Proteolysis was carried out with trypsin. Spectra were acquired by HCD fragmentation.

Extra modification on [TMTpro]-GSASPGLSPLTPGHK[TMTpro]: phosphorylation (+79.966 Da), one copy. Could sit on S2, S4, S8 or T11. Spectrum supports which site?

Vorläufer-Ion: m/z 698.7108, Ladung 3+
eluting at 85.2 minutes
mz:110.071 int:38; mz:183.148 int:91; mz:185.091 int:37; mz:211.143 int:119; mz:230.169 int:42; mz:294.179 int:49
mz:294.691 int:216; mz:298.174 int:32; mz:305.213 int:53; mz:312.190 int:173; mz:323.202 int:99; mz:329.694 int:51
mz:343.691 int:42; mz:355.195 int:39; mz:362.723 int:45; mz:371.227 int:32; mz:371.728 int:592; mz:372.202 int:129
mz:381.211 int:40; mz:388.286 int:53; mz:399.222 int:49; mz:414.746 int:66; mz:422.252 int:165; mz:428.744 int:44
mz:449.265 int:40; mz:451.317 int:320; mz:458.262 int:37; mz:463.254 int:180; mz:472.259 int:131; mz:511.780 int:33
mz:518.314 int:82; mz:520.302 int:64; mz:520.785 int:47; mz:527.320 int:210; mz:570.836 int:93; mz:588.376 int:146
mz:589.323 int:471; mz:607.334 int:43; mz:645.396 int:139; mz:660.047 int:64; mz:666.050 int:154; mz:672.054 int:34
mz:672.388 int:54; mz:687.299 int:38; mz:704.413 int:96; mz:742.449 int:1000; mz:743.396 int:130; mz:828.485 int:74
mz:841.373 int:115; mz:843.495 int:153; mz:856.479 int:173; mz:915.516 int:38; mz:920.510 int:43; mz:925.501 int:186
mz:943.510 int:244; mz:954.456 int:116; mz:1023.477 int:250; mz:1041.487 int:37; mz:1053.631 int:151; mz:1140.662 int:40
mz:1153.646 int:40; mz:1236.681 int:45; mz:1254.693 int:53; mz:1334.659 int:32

With the modification on S4 there is a fit to b2 at 449.265 and b3 at 520.302; with it on S2 there is not. The evidence from y11++ at 704.413, b6 at 841.373 and b7 at 954.456 fits S4 and not S8. Looking at y5++ at 422.252, y7++ at 527.320 and y5 at 843.495, the match is with S4, not with T11. S4 carries the modification: [TMTpro]-GSAS[Phospho]PGLSPLTPGHK[TMTpro].

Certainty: 0.99
Marked peaks:
y4 742.449
y4++ 371.728
b4-H3PO4 589.323
y1 451.317
b8-H2O 1023.477
b8-H3PO4 943.510
y2++ 294.691
y7++ 527.320
internal PLT 312.190
b7-H3PO4 856.479
y5++ 422.252
parent-H3PO4+++ 666.050
y5 843.495
y7 1053.631
y2 588.376
y3 645.396
b6-H3PO4 743.396
internal PL 211.143
b7 954.456
b6 841.373
y3++ 323.202
y11++ 704.413
y8++ 570.836
internal PL-CO 183.148
y7-H2O++ 518.314
b3 520.302
whole tag 305.213
b11-H3PO4 1254.693
internal PLT-H2O 294.179
internal SPLT 399.222
b2 449.265
b10-H3PO4 1153.646
y8 1140.662
internal PGLS 355.195
b4 687.299
Imm-H 110.071
internal SP 185.091
b8 1041.487
internal LSP 298.174
b11-H2O 1334.659